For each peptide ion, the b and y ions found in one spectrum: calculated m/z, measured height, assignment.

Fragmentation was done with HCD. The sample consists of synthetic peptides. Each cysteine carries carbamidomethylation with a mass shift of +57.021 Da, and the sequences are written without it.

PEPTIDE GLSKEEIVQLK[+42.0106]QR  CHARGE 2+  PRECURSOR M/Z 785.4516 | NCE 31
171.113; I=120 = b2 | 175.119; I=110 = y1 | 258.145; I=100 = b3 | 303.178; I=100 = y2
386.240; I=60 = b4 | 473.283; I=250 = y3 | 515.282; I=210 = b5 | 586.367; I=240 = y4
644.325; I=200 = b6 | 656.883; I=250 = y10^2+ | 700.399; I=200 = y11^2+ | 714.426; I=540 = y5
757.409; I=150 = b7 | 813.494; I=850 = y6 | 856.477; I=100 = b8 | 926.578; I=530 = y7
984.536; I=50 = b9 | 1055.621; I=750 = y8 | 1097.620; I=50 = b10 | 1184.663; I=1000 = y9
1267.726; I=20 = b11 | 1312.758; I=70 = y10 | 1399.790; I=70 = y11

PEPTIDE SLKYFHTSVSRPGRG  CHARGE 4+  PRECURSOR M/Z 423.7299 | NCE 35
193.611; I=20 = y4^2+ | 201.123; I=250 = b2 | 232.140; I=20 = y2 | 289.162; I=40 = y3
315.178; I=40 = y6^2+ | 351.856; I=220 = y10^3+ | 364.712; I=70 = y7^2+ | 386.215; I=370 = y4
388.708; I=20 = b6^2+ | 400.879; I=60 = y11^3+ | 408.228; I=420 = y8^2+ | 436.235; I=10 = b11^3+
439.232; I=50 = b7^2+ | 455.234; I=100 = y12^3+ | 458.752; I=1000 = y9^2+ | 482.748; I=30 = b8^2+
497.932; I=150 = y13^3+ | 527.281; I=660 = y10^2+ | 600.815; I=610 = y11^2+ | 629.348; I=20 = y6
639.350; I=20 = b5 | 653.849; I=30 = b11^2+ | 682.347; I=450 = y12^2+ | 746.394; I=20 = y13^2+
916.496; I=40 = y9

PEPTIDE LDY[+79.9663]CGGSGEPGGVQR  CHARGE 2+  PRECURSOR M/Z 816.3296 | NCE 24
175.119; I=80 = y1 | 303.178; I=90 = y2 | 402.246; I=20 = y3 | 459.267; I=20 = y4
472.148; I=140 = b3 | 516.289; I=20 = y5 | 613.342; I=1000 = y6 | 632.179; I=100 = b4
689.200; I=20 = b5 | 702.274; I=130 = y13^2+ | 742.384; I=40 = y7 | 746.221; I=50 = b6
759.788; I=40 = y14^2+ | 799.406; I=160 = y8 | 833.254; I=60 = b7 | 886.438; I=90 = y9
890.275; I=50 = b8 | 943.459; I=80 = y10 | 1000.481; I=240 = y11 | 1019.318; I=420 = b9
1160.511; I=120 = y12 | 1329.482; I=40 = b13 | 1403.541; I=20 = y13 | 1457.540; I=40 = b14